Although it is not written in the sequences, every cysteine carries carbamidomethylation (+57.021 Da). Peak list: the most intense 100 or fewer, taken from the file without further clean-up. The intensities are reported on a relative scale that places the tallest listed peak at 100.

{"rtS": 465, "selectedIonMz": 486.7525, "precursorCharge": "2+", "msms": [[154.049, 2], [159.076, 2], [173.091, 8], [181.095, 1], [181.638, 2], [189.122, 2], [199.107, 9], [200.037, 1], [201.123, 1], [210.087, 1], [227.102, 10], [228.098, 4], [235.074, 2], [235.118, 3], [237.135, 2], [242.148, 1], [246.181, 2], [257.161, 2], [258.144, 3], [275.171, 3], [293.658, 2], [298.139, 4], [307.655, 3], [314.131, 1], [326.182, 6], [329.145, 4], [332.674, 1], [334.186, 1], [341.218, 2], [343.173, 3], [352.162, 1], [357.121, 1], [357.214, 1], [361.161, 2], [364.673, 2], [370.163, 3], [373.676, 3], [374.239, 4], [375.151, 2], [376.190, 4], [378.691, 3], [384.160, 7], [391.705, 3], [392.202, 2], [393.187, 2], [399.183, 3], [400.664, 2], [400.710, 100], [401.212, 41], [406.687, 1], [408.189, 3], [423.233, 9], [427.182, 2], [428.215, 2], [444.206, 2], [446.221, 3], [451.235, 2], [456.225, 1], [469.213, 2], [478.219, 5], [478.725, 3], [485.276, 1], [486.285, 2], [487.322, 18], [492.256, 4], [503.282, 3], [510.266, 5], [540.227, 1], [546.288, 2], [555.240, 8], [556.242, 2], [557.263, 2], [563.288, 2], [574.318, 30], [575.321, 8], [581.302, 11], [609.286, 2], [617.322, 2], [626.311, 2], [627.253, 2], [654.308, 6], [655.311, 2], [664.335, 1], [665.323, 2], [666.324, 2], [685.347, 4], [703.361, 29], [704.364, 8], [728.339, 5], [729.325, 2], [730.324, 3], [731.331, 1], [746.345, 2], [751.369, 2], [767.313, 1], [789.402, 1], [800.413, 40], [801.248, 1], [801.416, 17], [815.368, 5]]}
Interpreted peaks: 400.710 [y7++] | 401.212 [y7++ 13C] | 800.413 [y7+] | 574.318 [y5+] | 703.361 [y6+] | 801.416 [y7+ 13C] | 227.102 [internal-PE] | 199.107 [internal-TP] | 555.240 [internal-PEAEQ] | 575.321 [y5+ 13C] | 704.364 [y6+ 13C] | 173.091 [b2+] | 654.308 [internal-PEAEQV] | 298.139 [internal-PEA] | 685.347 [y6-H2O+] | 374.239 [y3+] | 329.145 [internal-AEQ] | 503.282 [y4+] | 391.705 [y7-H2O++] | 399.183 [b4+] | 427.182 [internal-PEAE] | 246.181 [y2+] | 655.311 [internal-PEAEQV 13C] | 556.242 [internal-PEAEQ 13C] | 451.235 [y8++] | 428.215 [internal-AEQV] | 357.214 [y3-NH3+] | 181.095 [internal-TP-H2O] | 242.148 [a3+]
First choice: ATPEAEQVK
Conf.: very high
Alternatives: none found
Molecular formula: C41H69N11O16
Calculated monoisotopic mass: 971.4924 Da
Precursor mass error: -2.0 ppm
Bonds covered: 7 of 8
Neutral mass: 971.490 Da
Cleavage: one end was not made by the enzyme

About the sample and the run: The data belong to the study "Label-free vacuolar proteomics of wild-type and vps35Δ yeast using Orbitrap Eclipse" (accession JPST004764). The biological material was derived from Saccharomyces cerevisiae. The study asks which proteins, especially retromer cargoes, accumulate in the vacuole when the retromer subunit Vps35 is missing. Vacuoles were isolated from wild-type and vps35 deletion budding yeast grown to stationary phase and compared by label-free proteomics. Sample conditions: strain: BY4741; material: isolated vacuoles; genotype: wild type; time: stationary phase. The peptides come from proteins digested with trypsin. Spectra were recorded on Orbitrap Eclipse using HCD fragmentation.